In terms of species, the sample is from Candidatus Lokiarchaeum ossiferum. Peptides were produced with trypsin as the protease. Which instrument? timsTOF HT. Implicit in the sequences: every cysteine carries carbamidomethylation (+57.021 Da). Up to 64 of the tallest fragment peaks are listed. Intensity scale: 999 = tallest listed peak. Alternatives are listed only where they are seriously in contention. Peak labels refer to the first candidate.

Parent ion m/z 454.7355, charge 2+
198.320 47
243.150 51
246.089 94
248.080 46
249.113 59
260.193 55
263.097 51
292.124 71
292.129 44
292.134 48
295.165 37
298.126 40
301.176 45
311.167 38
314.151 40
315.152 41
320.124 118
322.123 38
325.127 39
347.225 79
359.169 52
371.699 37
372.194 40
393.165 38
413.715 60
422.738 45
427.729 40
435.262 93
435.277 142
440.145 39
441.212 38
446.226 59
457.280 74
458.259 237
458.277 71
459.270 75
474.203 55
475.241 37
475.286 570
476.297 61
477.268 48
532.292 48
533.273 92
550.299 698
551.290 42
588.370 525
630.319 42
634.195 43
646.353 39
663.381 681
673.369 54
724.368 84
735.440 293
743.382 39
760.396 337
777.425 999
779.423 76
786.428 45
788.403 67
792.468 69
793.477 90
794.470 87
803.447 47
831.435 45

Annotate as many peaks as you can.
{"246.089": "b2", "359.169": "b3", "435.277": "y3", "446.226": "parent-NH3++", "474.203": "b4", "532.292": "y4-H2O", "533.273": "y4-NH3", "550.299": "y4", "646.353": "y5-NH3", "663.381": "y5", "760.396": "y6-NH3", "777.425": "y6"}

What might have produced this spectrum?
MNLDFLR
Est. probability: 0.95

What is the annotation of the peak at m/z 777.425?
m/z 777.425 corresponds to y6, i.e. the last 6 residues (NLDFLR), charge 1+.

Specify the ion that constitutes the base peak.
m/z 777.425 corresponds to y6, i.e. the last 6 residues (NLDFLR), charge 1+.

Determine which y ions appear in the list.
y3, y4, y5 and y6.

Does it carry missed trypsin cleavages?
Count: 0.